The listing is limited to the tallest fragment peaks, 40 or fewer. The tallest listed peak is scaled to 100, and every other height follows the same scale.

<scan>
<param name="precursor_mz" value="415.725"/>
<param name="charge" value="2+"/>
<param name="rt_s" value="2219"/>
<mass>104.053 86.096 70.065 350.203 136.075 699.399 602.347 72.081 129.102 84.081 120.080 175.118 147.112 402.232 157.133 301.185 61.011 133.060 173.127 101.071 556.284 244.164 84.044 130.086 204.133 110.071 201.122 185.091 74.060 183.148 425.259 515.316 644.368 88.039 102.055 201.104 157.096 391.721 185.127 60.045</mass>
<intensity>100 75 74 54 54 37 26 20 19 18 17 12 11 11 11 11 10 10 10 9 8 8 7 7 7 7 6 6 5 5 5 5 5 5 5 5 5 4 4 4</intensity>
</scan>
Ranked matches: {"MPSITGPK": 0.99}
PTMs: none | Molecular formula: C36H63N9O11S | Matched intensity: 71% | Bond coverage: 7 of 7 | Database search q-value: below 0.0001 | Measured neutral mass: 829.435 Da | Residues the ladder does not order: none
What each peak is: [(104.053, "imm(M)"), (86.096, "imm(L/I)"), (70.065, "imm(P)"), (350.203, "y(7)++"), (699.399, "y(7)"), (602.347, "y(6)"), (129.102, "y(1)-H2O"), (84.081, "imm(K-NH3)"), (147.112, "y(1)"), (402.232, "y(4)"), (301.185, "y(3)"), (173.127, "int. SI-CO"), (244.164, "y(2)"), (130.086, "y(1)-NH3"), (201.122, "int. SI"), (185.091, "int. PS"), (74.060, "imm(T)"), (515.316, "y(5)"), (201.104, "a(2)"), (157.096, "int. PS-CO"), (60.045, "imm(S)")]

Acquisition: The sample analysed here came from Sparus aurata. Sample details: material: skin mucus; treatment: hypoxia. Enzymatic digestion was performed using trypsin. Spectrometer: Q Exactive.